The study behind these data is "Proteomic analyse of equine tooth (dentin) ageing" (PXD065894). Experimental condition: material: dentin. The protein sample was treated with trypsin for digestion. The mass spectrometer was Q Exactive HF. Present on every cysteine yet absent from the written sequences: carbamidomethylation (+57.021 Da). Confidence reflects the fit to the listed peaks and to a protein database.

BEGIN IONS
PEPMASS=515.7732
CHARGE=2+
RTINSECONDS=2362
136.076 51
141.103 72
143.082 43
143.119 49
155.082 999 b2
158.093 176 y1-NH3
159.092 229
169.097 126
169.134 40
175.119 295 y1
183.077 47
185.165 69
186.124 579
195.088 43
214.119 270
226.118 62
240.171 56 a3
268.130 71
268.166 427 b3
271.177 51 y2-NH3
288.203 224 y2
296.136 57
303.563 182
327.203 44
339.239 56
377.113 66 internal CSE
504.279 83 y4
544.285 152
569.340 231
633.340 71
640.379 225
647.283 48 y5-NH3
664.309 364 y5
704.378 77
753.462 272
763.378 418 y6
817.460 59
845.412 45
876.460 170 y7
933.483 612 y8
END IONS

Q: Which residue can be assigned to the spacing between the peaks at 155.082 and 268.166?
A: It works out to 113.084, which fits leucine or isoleucine (L/I) (residue mass 113.084).

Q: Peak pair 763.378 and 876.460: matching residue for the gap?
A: Between the peaks lies a gap of 113.082, matching leucine or isoleucine (L/I), for which the residue mass is 113.084.

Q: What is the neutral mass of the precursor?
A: That works out to 1029.532 Da: (m/z − 1.00728) × 2.

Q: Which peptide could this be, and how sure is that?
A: PGLVCSELR (99%)

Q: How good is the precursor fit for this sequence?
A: Computed m/z 515.7711, giving +4.0 ppm error.

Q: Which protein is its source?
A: Collagen type V alpha 3 chain (COL5A3, A0A9L0S3F4), residues 1541 to 1549.